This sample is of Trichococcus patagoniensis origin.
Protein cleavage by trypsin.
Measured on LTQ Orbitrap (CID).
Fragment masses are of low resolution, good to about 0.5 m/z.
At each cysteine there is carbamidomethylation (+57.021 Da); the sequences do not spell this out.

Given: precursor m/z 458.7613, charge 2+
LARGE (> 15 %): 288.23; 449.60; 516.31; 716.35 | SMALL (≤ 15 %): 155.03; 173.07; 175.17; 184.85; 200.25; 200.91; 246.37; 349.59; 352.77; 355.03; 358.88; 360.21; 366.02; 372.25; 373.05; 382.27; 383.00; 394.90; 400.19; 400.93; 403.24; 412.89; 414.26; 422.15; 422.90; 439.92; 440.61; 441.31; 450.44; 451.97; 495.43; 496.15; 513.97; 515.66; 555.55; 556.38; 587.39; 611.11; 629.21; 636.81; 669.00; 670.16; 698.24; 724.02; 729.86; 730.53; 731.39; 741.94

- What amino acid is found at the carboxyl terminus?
  Arginine, symbol R.

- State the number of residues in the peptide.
  The peptide has 8 residues.

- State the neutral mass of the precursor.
  915.508 Da, the result of (m/z minus 1.00728) times 2.

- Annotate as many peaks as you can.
  175.17	y1 +R
288.23	y2 +I
403.24	y3 +D
516.31	y4 +I
716.35	y6 +SL
200.91	b2 +AE
400.93	b4 +SL
513.97	b5 +I
383.00	b4-H2O
496.15	b5-H2O
173.07	a2
629.21	y5 or b6
449.60	precursor-H2O^2+

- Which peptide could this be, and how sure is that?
  AESLIDIR
Conf.: 0.99

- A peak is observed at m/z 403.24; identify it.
  m/z 403.24 is identified as y3, representing the last 3 residues (DIR), charge 1+.